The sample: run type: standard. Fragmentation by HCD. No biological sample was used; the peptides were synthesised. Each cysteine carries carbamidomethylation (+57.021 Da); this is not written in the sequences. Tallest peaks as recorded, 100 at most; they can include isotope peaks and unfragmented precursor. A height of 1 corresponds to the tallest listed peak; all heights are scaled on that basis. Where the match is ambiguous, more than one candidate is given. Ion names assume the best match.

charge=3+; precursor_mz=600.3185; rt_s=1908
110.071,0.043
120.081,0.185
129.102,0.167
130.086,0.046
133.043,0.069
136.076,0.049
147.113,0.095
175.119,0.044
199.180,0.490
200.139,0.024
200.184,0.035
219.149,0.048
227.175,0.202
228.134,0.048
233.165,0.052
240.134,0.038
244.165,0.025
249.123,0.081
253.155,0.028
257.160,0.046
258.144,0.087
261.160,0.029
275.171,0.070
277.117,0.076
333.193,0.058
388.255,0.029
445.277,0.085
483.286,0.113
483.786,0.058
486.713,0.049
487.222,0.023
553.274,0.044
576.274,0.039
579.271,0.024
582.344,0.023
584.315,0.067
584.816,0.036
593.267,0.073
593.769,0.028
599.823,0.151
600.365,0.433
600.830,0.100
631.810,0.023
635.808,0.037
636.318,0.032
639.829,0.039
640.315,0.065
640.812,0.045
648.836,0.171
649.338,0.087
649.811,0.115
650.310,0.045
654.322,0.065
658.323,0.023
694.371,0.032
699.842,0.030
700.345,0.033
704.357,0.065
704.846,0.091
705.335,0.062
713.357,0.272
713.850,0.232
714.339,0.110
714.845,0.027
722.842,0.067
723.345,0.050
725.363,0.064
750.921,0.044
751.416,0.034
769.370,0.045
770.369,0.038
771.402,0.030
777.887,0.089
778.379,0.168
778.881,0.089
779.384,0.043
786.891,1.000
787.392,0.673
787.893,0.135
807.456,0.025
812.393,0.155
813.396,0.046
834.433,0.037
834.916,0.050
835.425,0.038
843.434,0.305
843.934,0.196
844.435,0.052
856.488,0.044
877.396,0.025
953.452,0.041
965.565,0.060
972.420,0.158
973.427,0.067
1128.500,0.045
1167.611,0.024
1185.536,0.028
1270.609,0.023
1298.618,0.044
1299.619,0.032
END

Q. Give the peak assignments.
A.
147.113  y1 +K
275.171  y2 +Q
388.255  y3 +L
445.277  y4 +G
965.565  y8
483.286  y8++
584.315  y10++ +SD
648.836  y11++ +E
713.357  y12++ +E
786.891  y13++ +F
843.434  y14++ +L
227.175  b2 +IL
129.102  y1-H2O
130.086  y1-NH3
257.160  y2-H2O
258.144  y2-NH3
639.829  y11-H2O++
704.357  y12-H2O++
704.846  y12-NH3++
777.887  y13-H2O++
778.379  y13-NH3++
834.433  y14-H2O++
834.916  y14-NH3++
199.180  a2
233.165  int(LF-CO)
249.123  int(FE-CO)
261.160  int(LF)
277.117  int(FE)
110.071  imm. H
120.081  imm. F
200.184  a2 13C
483.786  y8++ 13C
584.816  y10++ 13C
649.338  y11++ 13C
778.881  y13-NH3++ 13C
779.384  y13-NH3++ 13C2
787.392  y13++ 13C
787.893  y13++ 13C2
835.425  y14-NH3++ 13C
843.934  y14++ 13C
844.435  y14++ 13C2

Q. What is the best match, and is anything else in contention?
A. ILFEESDLRNHGLQK
Est. probability: 99%
Other contenders: none

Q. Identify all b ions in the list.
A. b2.

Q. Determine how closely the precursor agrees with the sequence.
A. Calculated m/z 600.3197 implies an error of -2.0 ppm.